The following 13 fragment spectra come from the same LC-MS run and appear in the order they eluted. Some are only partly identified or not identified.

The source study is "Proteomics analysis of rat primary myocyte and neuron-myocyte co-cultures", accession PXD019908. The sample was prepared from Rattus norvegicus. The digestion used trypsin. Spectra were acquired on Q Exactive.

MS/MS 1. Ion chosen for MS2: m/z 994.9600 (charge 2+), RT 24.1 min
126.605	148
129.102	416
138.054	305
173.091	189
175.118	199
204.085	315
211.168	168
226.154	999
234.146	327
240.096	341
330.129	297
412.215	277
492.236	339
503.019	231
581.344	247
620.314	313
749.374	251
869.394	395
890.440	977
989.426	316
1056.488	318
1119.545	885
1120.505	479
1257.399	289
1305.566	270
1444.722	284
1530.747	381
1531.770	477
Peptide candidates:
- EAEQPKGEPESGEKEESK isolated at M+1 (confidence 0.90)
Explained intensity: 30%
Identified fragments:
y1-H2O: 129.102
a2: 173.091
y2: 234.146
b3: 330.129
y4: 492.236
y5: 620.314
y6: 749.374
b8: 869.394
y12: 1305.566
y14: 1530.747

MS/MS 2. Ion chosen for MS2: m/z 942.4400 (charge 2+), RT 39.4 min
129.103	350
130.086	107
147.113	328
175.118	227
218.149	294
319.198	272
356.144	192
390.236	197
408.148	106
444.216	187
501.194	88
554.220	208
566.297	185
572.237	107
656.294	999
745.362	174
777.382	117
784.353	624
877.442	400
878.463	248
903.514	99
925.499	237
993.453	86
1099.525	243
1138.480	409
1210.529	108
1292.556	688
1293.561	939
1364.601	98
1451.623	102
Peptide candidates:
- ASERPDQPPC(+57.02)PEEATAK isolated at M+1 (confidence 0.99)
Explained intensity: 54%
Identified fragments:
y1-H2O: 129.103
y1-NH3: 130.086
y1: 147.113
y2: 218.149
y3: 319.198
int PEE: 356.144
y4: 390.236
b4: 444.216
b6: 656.294
y7: 745.362
b7: 784.353
y10: 1099.525
b10: 1138.480
y11-NH3: 1210.529
b12: 1364.601

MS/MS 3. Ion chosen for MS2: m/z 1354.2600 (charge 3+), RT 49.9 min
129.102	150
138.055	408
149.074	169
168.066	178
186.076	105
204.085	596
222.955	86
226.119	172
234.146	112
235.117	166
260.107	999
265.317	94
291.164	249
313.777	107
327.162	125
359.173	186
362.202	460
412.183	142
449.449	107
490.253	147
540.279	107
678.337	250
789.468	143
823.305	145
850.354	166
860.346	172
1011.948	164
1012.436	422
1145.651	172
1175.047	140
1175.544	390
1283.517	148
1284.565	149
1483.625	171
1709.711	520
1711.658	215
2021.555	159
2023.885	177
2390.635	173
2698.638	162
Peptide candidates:
- MQVDQEEPHTEEQQPQTPAENKAESEEMETSQAGSK isolated at M+3 (confidence 0.60)
- MQVDQEEPHTEEQQPQTPAEN(+0.98)KAESEEMETSQAGSK isolated at M+2 (confidence 0.25)
Identified fragments for the leading candidate:
y1-H2O: 129.102
int QP: 226.119
y2: 234.146
int PH: 235.117
b2: 260.107
y3: 291.164
b3: 359.173
y4: 362.202
int PAEN: 412.183
y5: 490.253
int PAENK: 540.279
y7: 678.337
b7: 860.346
y19++: 1011.948
y22++: 1175.047
y22++ 13C: 1175.544
y12: 1283.517
y14: 1483.625
b14: 1709.711

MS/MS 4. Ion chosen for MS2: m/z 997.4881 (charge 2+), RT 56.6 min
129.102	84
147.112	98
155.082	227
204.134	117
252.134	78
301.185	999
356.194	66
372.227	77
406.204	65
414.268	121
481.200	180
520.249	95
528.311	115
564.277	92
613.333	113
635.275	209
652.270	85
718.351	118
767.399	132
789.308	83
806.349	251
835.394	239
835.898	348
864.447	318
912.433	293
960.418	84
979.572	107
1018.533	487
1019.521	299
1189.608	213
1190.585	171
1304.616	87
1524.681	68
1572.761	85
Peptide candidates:
- GLPGPPGNN(+0.98)GNPGPPGPSGAPGK (confidence 0.70)
- GLPGPPGNNGN(+0.98)PGPPGPSGAPGK (confidence 0.25)
Identified fragments for the leading candidate:
y1-H2O: 129.102
y1: 147.112
int PG: 155.082
y2: 204.134
int PGP: 252.134
y3: 301.185
y4: 372.227
int PGPPG: 406.204
int PPGNN(+0.98): 481.200
int PGPPGN: 520.249
y7: 613.333
y9: 767.399
y19++: 835.394
y19++ 13C: 835.898
y10: 864.447
y21++: 912.433
y12: 1018.533
y14: 1189.608
y15: 1304.616
y18: 1572.761

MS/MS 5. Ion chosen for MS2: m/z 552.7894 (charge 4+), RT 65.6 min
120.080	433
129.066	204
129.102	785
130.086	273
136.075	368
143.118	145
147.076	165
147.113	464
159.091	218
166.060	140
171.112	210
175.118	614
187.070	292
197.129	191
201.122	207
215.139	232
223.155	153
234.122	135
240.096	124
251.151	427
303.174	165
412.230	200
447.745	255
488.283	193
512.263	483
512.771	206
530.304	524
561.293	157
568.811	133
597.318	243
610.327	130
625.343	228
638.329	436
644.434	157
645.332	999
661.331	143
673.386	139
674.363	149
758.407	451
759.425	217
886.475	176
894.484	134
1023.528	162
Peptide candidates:
- KK(+57.02)HADSVAELGEQIDNLQR (confidence 0.45)
- KKH(+57.02)ADSVAELGEQIDNLQR (confidence 0.25)
Identified fragments for the leading candidate:
y1: 175.118
y2: 303.174
b7++: 412.230
b8++: 447.745
b9++: 512.263
y4: 530.304
b10++: 568.811
b11++: 597.318
y5: 645.332
y6: 758.407
y7: 886.475
b8: 894.484
b9: 1023.528

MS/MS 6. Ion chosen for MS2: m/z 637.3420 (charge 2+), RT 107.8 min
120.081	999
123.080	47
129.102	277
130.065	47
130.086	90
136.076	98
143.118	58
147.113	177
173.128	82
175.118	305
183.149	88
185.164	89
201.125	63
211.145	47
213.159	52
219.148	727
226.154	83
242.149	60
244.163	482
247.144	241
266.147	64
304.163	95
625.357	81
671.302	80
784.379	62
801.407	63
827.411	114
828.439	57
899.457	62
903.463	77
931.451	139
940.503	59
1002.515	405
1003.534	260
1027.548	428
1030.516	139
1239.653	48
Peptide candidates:
- FVSISDLFVPK plus a sodium ion in place of a proton (+21.982 Da), site not determined (confidence 0.90)
Identified fragments:
imm(F): 120.081
y1-H2O: 129.102
y1-NH3: 130.086
y1: 147.113
a2: 219.148
y2-H2O: 226.154
y2: 244.163
b2: 247.144
b6: 671.302
b7: 784.379
y7: 827.411
b8: 931.451
y8: 940.503
y9: 1027.548
b9: 1030.516

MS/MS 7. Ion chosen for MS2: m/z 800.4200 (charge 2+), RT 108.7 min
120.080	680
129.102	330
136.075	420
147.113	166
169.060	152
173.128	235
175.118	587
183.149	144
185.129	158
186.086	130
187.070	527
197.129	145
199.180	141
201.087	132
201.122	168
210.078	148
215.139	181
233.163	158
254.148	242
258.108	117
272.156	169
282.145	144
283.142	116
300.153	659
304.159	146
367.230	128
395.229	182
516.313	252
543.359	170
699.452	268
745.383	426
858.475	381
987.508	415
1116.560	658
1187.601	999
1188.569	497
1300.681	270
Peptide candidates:
- EGLLAEEINDVLER (confidence 0.99)
Explained intensity: 58%
Identified fragments:
b2-H2O: 169.060
y1: 175.118
int LA: 185.129
b2: 187.070
int AE: 201.087
a3: 272.156
b3-H2O: 282.145
b3: 300.153
y2: 304.159
b4-H2O: 395.229
y4: 516.313
y6: 745.383
y7: 858.475
y8: 987.508
y9: 1116.560
y10: 1187.601
y11: 1300.681

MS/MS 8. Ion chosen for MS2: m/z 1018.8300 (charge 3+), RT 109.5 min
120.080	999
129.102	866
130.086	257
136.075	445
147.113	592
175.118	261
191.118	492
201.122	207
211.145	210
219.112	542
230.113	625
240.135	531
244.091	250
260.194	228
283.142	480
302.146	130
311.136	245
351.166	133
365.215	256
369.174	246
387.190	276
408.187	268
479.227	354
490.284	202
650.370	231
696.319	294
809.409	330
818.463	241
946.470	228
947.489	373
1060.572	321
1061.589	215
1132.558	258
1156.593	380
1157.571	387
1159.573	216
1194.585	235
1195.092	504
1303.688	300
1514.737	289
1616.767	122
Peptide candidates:
- EKEFEETMDALQADIDQLEAEKTELK isolated at M+1 (confidence 0.85)
Explained intensity: 43%
Identified fragments:
imm(F): 120.080
y1-H2O: 129.102
y1-NH3: 130.086
y1: 147.113
b2-H2O: 240.135
y2: 260.194
y6-H2O++: 365.215
b3-H2O: 369.174
b3: 387.190
y4: 490.284
y7: 818.463
y8: 947.489
y9: 1060.572
y11: 1303.688
y13-NH3: 1514.737

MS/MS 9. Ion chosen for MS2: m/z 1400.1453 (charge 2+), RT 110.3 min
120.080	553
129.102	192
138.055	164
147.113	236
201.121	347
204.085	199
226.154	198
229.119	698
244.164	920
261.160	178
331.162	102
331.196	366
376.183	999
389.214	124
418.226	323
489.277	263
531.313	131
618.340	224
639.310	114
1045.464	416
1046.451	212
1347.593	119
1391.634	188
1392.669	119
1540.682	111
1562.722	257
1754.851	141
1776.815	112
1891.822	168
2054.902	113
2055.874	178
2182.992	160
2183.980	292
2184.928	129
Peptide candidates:
- DLFLQGAYDTISQNFGTC(+57.02)QSLSSPK + a sodium ion in place of a proton (+21.982 Da) (site open) (confidence 0.90)
Identified fragments:
imm(F): 120.080
y1-H2O: 129.102
y1: 147.113
a2: 201.121
y2-H2O: 226.154
b2: 229.119
y2: 244.164
int LF: 261.160
y3: 331.196
b3: 376.183
int FLQ: 389.214
y4: 418.226
b4: 489.277
y5: 531.313
y6: 618.340
b9: 1045.464
precursor-NH3++: 1391.634
y14: 1540.682
y16: 1754.851
y17: 1891.822
y18: 2054.902
y20: 2182.992
y20 13C: 2183.980

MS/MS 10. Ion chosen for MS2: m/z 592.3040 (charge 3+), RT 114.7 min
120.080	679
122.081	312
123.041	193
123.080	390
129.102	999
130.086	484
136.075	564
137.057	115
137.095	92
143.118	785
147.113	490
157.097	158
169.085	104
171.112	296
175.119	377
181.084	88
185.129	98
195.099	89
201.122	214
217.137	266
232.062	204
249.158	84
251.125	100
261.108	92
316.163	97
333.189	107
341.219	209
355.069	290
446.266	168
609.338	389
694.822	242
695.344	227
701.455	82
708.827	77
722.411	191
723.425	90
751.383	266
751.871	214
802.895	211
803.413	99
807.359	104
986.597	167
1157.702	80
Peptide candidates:
- KYPSMEAMLLYLASR isolated at M+2 (confidence 0.90)
Explained intensity: 19%
Identified fragments:
imm(Y): 136.075
y1: 175.119
y3-NH3: 316.163
y3: 333.189
y4: 446.266
y5: 609.338
y6: 722.411
b7: 807.359

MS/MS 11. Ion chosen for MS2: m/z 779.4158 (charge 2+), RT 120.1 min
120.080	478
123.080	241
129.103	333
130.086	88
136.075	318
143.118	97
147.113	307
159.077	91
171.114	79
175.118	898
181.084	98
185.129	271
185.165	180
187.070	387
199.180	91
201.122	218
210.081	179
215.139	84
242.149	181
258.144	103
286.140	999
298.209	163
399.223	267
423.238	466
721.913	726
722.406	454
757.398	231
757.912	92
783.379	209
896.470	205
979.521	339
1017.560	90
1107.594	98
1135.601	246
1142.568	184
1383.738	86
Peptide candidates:
- DAVIYPILVEFTR + a sodium ion in place of a proton (+21.982 Da) (site open) (confidence 0.90)
Identified fragments:
imm(F): 120.080
imm(Y): 136.075
int AV-CO: 143.118
a2: 159.077
int AV: 171.114
y1: 175.118
b2: 187.070
a3: 258.144
b3: 286.140
b4: 399.223
y3: 423.238
y12++: 721.913
y8-NH3: 979.521
b10: 1135.601
y9-NH3: 1142.568
b12: 1383.738

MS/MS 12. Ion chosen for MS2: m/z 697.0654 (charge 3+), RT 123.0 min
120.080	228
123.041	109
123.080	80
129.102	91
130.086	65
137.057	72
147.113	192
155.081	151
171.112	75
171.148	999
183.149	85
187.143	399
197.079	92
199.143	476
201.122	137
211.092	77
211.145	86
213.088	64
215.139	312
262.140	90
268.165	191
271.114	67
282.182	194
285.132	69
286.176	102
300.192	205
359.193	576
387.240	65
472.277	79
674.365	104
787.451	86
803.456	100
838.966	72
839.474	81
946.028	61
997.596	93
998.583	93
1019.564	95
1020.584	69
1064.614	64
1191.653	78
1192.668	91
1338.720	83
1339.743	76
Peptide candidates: no reliable match

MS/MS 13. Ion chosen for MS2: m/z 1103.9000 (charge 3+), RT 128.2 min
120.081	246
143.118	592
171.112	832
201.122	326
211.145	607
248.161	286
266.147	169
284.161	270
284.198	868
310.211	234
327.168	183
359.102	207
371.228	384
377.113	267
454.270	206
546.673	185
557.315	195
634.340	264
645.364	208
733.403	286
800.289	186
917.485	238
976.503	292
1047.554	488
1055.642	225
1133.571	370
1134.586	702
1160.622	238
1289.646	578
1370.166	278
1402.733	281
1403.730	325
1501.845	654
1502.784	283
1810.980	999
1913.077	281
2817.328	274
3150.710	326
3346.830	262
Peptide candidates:
- GILSTVDTC(+57.02)ESSFTPLVVIELAQDVKEETK isolated at M+1 (confidence 0.90)
Explained intensity: 59%
Identified fragments:
imm(F): 120.081
a2: 143.118
b2: 171.112
int LS: 201.122
int PL: 211.145
y2: 248.161
b3: 284.198
int PLV: 310.211
int DTC(+57.02)-H2O: 359.102
b4: 371.228
int DTC(+57.02): 377.113
b5-H2O: 454.270
y5: 634.340
y6: 733.403
y8: 976.503
y10: 1160.622
y11: 1289.646
y12: 1402.733
y12 13C: 1403.730
y16: 1810.980